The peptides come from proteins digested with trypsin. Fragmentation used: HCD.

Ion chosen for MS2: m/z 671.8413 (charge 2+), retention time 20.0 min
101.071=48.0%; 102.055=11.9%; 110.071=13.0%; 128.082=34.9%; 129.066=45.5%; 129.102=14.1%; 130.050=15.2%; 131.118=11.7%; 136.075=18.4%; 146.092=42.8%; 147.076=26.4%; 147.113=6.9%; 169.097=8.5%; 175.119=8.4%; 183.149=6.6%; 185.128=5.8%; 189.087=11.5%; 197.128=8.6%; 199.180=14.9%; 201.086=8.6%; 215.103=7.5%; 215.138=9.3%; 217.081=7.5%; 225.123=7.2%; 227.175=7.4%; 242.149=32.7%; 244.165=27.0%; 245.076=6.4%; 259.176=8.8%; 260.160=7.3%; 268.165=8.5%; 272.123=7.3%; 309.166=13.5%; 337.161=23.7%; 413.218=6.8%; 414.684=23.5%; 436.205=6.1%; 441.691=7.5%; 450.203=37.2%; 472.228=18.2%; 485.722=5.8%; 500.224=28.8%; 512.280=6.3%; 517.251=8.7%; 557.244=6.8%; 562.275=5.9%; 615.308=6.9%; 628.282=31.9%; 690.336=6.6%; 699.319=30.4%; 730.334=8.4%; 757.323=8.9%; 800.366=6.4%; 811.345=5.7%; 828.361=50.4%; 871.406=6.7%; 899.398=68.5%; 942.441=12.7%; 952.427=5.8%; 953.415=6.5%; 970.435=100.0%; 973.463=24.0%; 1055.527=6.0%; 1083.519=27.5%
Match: AAGHYQAEAALLQ - 0.99
Modifications: none
Elemental formula: C59H91N17O19
Calculated monoisotopic mass: 1341.6677 Da
Explained intensity: 70%
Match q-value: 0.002
Precursor neutral mass: 1341.668 Da
Cleavage: one end was not made by the enzyme
What each peak is: 101.071: Imm-Q, 102.055: Imm-E, 110.071: Imm-H, 129.066: y1-H2O, 130.050: y1-NH3, 136.075: Imm-Y, 147.076: y1, 185.128: int(AL), 199.180: int(LL-CO), 201.086: int(AE), 227.175: int(LL), 242.149: y2-H2O, 260.160: y2, 272.123: int(AEA), 309.166: a4, 337.161: b4, 414.684: b8 2+, 441.691: b9-NH3 2+, 450.203: b9 2+, 472.228: a5, 485.722: b10 2+, 500.224: b5, 628.282: b6, 699.319: b7, 800.366: a8, 828.361: b8, 871.406: a9, 899.398: b9, 942.441: a10, 952.427: b10-H2O, 953.415: b10-NH3, 970.435: b10, 1055.527: a11, 1083.519: b11